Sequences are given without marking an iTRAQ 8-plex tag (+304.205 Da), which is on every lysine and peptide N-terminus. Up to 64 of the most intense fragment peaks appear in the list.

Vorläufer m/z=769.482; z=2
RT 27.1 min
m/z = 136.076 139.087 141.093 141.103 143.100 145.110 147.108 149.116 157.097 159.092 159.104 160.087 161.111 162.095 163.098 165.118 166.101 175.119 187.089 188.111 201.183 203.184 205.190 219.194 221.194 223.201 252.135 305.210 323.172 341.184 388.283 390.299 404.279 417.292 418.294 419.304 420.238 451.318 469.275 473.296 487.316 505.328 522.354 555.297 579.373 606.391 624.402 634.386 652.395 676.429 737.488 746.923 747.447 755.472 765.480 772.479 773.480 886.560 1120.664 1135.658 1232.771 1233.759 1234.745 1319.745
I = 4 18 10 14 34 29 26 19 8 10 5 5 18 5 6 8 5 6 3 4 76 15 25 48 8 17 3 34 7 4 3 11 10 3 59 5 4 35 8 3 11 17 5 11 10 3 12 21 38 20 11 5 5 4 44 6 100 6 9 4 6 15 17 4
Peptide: ISFLPPGAK, probability 99%
PTMs: only the fixed ones; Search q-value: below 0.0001; From protein: Syntaxin binding protein 6 (amisyn), like (A0A3Q1EUI0); Measured neutral mass: 1536.949 Da
Fragment assignments:
- 252.135: int. PPG
- 305.210: cleaved tag
- 323.172: int. PPGA
- 390.299: a1
- 418.294: b1
- 451.318: y1
- 487.316: b2-H2O
- 505.328: b2
- 522.354: y2
- 579.373: y3
- 624.402: a3
- 634.386: b3-H2O
- 652.395: b3
- 676.429: y4
- 737.488: a4
- 765.480: b4
- 773.480: y5
- 886.560: y6
- 1120.664: y8

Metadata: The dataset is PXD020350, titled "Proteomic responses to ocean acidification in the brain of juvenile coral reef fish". Derived from Acanthochromis polyacanthus. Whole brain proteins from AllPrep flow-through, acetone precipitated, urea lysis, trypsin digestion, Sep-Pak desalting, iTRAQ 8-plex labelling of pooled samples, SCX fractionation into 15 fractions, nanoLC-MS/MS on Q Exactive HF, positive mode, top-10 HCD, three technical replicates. Sample conditions: material: whole brain; time: juvenile, 5 weeks old; extract: protein, tryptic peptides, SCX fractionated; mixed channels: control and elevated CO2 (short-term, long-term, inter-generational) for sensitive and tolerant parental phenotypes. The digesting enzyme was trypsin. Spectrometer: Q Exactive HF.